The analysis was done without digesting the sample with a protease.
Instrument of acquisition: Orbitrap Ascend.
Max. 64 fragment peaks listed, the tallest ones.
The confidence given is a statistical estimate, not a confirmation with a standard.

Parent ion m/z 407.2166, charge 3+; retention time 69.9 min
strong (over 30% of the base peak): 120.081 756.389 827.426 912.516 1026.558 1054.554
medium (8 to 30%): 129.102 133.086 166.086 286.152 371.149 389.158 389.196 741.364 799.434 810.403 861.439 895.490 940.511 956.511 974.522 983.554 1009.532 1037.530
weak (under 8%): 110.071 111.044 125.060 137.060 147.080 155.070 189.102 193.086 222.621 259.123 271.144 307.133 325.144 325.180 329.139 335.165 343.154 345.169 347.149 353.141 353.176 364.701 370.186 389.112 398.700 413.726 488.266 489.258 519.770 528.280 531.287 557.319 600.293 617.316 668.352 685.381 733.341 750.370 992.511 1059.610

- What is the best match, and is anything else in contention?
  REWQRALNF (confidence 0.99)

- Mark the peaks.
  120.081 imm. F
166.086 y1
286.152 b2
370.186 b5-NH3++
600.293 b4
756.389 b5
799.434 a6
810.403 b6-NH3
827.426 b6
912.516 a7
940.511 b7
1026.558 a8
1037.530 b8-NH3
1054.554 b8

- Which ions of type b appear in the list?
  b2, b4, b5, b6, b7 and b8.